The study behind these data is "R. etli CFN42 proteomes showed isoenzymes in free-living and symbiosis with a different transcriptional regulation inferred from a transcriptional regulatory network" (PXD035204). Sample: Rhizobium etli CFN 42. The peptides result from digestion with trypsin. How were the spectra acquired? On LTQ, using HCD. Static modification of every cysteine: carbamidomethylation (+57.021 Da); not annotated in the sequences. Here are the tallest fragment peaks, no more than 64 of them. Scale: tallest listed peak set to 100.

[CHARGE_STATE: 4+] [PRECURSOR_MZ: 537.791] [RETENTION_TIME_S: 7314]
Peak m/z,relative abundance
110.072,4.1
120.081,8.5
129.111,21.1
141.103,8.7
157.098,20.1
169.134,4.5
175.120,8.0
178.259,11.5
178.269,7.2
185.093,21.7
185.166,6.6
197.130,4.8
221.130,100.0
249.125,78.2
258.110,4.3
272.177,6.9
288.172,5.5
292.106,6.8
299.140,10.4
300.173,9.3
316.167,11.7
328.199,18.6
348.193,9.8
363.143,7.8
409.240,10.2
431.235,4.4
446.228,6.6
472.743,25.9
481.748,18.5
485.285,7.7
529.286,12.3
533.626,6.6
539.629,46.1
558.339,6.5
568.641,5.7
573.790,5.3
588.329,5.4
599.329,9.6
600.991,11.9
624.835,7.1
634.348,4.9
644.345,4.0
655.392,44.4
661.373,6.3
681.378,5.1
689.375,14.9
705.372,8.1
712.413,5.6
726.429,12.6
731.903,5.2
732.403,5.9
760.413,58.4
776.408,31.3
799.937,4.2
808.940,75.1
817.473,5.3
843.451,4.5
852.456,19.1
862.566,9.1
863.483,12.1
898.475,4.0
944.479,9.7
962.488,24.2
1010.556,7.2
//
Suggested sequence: TFVPSPGTITHFHAPGGLGVR
ID confidence: almost certain
Matched intensity: 63%
Cleavages seen: 14 of 20
Annotated peaks:
110.072  Imm-H
120.081  Imm-F
157.098  GV internal
169.134  VP-CO internal
175.120  y1
185.093  PS internal
197.130  VP internal
221.130  a2
249.125  b2
328.199  y7 2+
348.193  b3
539.629  y16 3+
558.339  y6
568.641  y17 3+
600.991  y18 3+
624.835  y12 2+
655.392  y7
681.378  y13 2+
726.429  y8
731.903  y14 2+
732.403  y14 2+ 13C
760.413  y15 2+
799.937  y16-H2O 2+
808.940  y16 2+
843.451  y17-H2O 2+
852.456  y17 2+
863.483  y9
1010.556  y10